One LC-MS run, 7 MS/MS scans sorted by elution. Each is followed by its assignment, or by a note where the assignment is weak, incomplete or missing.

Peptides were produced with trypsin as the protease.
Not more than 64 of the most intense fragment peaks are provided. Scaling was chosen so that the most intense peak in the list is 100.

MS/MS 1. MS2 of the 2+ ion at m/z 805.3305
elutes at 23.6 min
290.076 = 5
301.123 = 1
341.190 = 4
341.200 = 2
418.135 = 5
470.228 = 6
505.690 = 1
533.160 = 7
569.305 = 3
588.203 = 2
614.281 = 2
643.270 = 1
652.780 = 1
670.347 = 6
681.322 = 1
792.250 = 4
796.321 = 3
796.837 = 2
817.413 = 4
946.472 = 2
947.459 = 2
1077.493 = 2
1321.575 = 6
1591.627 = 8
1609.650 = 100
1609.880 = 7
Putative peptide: (carb)-DMQDMEFTVEHGK (strong)
Fragment annotation: 341.190 y3, 470.228 y4, 569.305 y5, 670.347 y6, 817.413 y7, 1077.493 y9, 290.076 b2, 418.135 b3, 533.160 b4, 796.321 precursor-H2O²⁺, 1609.650 precursor

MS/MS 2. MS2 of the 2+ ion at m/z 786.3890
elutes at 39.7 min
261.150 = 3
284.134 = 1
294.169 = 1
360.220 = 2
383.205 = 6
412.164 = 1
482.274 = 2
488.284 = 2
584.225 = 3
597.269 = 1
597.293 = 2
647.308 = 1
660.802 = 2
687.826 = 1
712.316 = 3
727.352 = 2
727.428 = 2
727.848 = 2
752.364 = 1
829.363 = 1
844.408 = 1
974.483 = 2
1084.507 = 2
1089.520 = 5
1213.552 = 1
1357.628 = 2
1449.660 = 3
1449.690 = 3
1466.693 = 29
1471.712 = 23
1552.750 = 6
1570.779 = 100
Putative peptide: VPWVDDNGTVQVNK as its M+1 isotope (very strong)
Fragment annotation: 261.150 y2, 360.220 y3, 488.284 y4, 974.483 y9, 1089.520 y10, 687.826 y12²⁺, 1471.712 y13, 383.205 b3, 482.274 b4, 597.293 b5, 712.316 b6, 1357.628 y12-NH3, 727.352 y13-H2O²⁺, 727.848 y13-NH3²⁺, 1570.779 precursor

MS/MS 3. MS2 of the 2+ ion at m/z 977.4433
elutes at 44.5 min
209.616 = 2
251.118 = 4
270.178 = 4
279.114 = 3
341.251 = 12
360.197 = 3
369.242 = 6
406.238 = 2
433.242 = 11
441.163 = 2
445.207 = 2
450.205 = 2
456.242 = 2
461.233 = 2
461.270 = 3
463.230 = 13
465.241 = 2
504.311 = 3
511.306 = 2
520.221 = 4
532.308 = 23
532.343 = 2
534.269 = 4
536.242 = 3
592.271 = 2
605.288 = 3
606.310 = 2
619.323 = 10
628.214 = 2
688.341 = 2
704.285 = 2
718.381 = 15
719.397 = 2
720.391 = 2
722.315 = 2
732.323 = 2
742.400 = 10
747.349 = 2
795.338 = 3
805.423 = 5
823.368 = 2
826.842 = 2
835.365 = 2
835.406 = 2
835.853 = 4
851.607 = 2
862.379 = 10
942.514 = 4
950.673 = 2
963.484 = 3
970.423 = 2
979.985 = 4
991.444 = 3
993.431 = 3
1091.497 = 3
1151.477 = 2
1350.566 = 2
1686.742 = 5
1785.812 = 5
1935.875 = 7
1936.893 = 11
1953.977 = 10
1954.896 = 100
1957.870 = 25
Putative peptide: MFIAAAEETQNDLC(cam)QGR (very weak); alternatively MFIAAAEETQDNLC(cam)QGR (very weak)
Fragment annotation (first sequence): 360.197 y3, 520.221 y4, 862.379 y7, 1091.497 y9, 279.114 b2, 463.230 b4, 534.269 b5, 251.118 a2

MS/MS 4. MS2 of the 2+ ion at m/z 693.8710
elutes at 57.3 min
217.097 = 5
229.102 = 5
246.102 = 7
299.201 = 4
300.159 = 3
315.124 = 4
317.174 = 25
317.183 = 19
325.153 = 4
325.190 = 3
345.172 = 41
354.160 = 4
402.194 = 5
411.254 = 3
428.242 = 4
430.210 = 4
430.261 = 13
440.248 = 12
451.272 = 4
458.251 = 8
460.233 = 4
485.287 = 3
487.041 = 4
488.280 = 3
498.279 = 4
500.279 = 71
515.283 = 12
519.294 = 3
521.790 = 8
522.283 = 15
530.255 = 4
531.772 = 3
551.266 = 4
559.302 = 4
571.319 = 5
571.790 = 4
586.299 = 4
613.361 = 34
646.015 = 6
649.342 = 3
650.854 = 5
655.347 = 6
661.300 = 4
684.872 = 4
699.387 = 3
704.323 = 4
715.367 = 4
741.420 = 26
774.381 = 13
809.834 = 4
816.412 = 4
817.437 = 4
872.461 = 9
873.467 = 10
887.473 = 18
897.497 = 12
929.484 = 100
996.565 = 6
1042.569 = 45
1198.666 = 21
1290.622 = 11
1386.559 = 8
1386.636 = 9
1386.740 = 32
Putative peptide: STGVIGMQLPIDR (very strong)
Fragment annotation: 500.279 y4, 613.361 y5, 741.420 y6, 872.461 y7, 929.484 y8, 1042.569 y9, 521.790 y9²⁺, 571.319 y10²⁺, 1198.666 y11, 345.172 b4, 515.283 b6, 774.381 b8, 887.473 b9, 440.248 b5-H2O, 317.183 a4, 684.872 precursor-H2O²⁺, 1386.740 precursor, 430.210 int. IGMQ, 873.467 y7 isotope

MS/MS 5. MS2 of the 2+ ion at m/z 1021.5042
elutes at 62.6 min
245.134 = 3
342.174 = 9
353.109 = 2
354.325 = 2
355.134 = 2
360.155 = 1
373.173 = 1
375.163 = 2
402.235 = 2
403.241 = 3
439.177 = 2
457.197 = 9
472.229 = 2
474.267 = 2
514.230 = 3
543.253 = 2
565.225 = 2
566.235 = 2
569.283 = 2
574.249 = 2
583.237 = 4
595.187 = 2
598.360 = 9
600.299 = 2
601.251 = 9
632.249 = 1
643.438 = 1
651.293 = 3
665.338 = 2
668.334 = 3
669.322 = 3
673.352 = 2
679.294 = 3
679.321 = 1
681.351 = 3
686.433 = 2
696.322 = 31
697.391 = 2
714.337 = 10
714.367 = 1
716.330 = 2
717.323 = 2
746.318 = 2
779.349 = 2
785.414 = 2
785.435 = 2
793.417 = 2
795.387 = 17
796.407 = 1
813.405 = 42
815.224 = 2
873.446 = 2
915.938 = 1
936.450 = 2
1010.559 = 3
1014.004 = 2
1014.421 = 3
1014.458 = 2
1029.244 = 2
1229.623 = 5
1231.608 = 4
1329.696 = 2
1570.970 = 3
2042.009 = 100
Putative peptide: NVQDGSIVPVC(cam)MGSPVNLR (strong)
Fragment annotation: 402.235 y3, 598.360 y5, 873.446 y8, 1229.623 y11, 793.417 y15²⁺, 342.174 b3, 457.197 b4, 514.230 b5, 601.251 b6, 714.337 b7, 813.405 b8, 583.237 b6-H2O, 696.322 b7-H2O, 795.387 b8-H2O, 2042.009 precursor, 632.249 int. PVC(cam)MGS

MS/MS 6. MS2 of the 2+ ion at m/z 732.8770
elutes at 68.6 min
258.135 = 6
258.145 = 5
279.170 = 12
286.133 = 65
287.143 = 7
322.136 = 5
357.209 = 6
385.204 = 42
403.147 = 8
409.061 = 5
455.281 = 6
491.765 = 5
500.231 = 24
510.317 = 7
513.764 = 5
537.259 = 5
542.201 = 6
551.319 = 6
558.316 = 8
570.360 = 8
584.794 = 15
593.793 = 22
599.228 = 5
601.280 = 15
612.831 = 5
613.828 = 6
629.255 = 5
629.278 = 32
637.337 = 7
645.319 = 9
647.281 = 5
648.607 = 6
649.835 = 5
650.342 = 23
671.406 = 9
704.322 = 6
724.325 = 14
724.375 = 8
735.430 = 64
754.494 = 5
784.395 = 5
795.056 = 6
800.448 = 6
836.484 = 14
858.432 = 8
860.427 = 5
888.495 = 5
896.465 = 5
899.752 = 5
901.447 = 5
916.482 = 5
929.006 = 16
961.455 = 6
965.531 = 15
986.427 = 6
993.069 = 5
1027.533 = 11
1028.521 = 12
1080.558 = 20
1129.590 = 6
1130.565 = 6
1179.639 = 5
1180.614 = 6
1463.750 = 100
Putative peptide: (cam)-IDVDETGKITGLF (moderate)
Fragment annotation: 279.170 y2, 735.430 y7, 836.484 y8, 965.531 y9, 1080.558 y10, 1179.639 y11, 385.204 b3, 500.231 b4, 629.278 b5, 1028.521 b9, 1129.590 b10, 593.793 b11²⁺, 650.342 b12²⁺, 584.794 b11-H2O²⁺, 258.145 a2, 357.209 a3, 601.280 a5, 724.375 precursor-NH3²⁺, 403.147 int. DETG

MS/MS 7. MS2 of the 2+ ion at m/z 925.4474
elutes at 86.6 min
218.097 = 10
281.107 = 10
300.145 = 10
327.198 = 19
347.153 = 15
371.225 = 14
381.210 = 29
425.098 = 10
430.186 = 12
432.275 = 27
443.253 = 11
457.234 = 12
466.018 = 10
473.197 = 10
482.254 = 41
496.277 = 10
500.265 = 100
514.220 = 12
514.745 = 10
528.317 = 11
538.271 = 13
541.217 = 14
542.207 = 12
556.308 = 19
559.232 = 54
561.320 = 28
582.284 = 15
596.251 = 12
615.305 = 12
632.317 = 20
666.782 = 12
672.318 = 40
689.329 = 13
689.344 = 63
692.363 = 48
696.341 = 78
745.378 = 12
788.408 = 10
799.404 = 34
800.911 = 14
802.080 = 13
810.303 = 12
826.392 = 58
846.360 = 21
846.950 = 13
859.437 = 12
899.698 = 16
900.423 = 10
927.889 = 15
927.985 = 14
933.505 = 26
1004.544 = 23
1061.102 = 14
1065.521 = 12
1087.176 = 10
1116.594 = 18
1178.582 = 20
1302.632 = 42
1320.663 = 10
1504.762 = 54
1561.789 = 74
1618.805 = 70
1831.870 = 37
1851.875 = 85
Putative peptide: no confident match